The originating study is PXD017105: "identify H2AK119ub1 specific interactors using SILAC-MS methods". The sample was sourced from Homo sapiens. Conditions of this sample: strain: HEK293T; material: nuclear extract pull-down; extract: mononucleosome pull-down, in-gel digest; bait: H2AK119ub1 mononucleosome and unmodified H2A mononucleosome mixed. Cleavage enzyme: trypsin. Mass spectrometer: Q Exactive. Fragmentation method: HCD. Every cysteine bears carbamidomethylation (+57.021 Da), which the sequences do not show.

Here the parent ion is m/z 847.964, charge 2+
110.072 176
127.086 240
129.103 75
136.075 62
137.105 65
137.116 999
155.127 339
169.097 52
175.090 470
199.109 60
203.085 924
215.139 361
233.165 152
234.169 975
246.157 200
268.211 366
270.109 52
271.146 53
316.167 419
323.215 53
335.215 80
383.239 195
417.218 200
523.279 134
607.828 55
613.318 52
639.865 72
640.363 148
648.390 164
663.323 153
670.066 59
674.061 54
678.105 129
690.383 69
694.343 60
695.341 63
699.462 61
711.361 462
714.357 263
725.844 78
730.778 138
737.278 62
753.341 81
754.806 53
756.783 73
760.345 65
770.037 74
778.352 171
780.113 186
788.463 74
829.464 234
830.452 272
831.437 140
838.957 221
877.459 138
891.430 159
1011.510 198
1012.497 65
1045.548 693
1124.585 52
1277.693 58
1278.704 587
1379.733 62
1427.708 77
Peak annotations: 137.116 is y1-H2O | 234.169 is internal-PK[+8.0142] | 203.085 is b2 | 1045.548 is y10 | 1278.704 is y12 | 175.090 is a2 | 316.167 is b3 | 268.211 is y2 | 215.139 is internal-LT | 155.127 is y1 | 714.357 is b14^2 | 838.957 is precursor-H2O^2 | 417.218 is b4 | 383.239 is y3 | 648.390 is y5 | 877.459 is y8 | 523.279 is y10^2 | 335.215 is internal-TPK[+8.0142] | 1427.708 is b14 | 639.865 is y12^2 | 690.383 is y13^2 | 1379.733 is y13 | 199.109 is internal-TP | 169.097 is internal-PA
Putative peptide: AMLTPK[+8.0142]PAGGDEK[+8.0142]DIK[+8.0142]
Estimated confidence: 99%
Alternatives: n/a
Molecular formula: C54[13C]18H123N13[15N]6O24S | Monoisotopic mass: 1693.9135 Da | Matched intensity: 63% | Bond coverage: 9 of 15 | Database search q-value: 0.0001 | Protein match: Proliferation marker protein Ki-67 (MKI67, P46013) | Location: 1173-1188 | Observed mass: 1693.913 Da | Order taken from the database: A1-M2, P5-K6, P7-A8, G9-D11, E12-K13